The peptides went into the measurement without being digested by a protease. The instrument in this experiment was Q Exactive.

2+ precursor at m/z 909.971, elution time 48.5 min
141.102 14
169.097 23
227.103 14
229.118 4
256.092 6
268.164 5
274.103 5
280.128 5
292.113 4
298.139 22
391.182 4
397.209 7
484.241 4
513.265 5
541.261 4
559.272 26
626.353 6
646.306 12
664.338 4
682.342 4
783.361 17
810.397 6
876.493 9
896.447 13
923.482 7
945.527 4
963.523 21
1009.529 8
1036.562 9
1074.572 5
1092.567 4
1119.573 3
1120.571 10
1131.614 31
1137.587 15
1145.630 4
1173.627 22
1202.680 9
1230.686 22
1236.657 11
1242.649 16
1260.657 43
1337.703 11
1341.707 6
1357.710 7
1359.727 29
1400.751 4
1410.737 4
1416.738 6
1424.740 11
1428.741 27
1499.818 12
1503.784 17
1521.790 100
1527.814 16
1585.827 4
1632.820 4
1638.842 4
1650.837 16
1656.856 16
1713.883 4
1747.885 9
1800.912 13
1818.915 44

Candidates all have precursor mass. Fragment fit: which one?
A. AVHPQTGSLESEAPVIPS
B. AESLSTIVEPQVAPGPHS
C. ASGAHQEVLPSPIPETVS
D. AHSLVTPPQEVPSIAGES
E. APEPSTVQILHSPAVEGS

Candidate E.

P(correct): 99%
Fragment ions:
  141.102 a2
  169.097 b2
  227.103 internal PE
  229.118 internal VE
  268.164 internal PAV
  274.103 y3-H2O
  280.128 b3-H2O
  292.113 y3
  298.139 b3
  391.182 y4
  397.209 internal PAVE
  513.265 internal PSTVQ
  541.261 y6-H2O
  559.272 y6
  626.353 internal PSTVQI
  646.306 y7
  682.342 b7
  783.361 y8
  810.397 b8
  896.447 y9
  923.482 b9
  1009.529 y10
  1036.562 b10
  1119.573 y11-H2O
  1120.571 y11-NH3
  1137.587 y11
  1145.630 a11
  1173.627 b11
  1236.657 y12
  1242.649 b12-H2O
  1260.657 b12
  1337.703 y13
  1357.710 b13
  1400.751 a14
  1410.737 b14-H2O
  1424.740 y14
  1428.741 b14
  1499.818 a15
  1503.784 y15-H2O
  1521.790 y15
  1527.814 b15
  1632.820 y16-H2O
  1638.842 b16-H2O
  1650.837 y16
  1656.856 b16
  1713.883 b17
  1747.885 y17
  1818.915 prec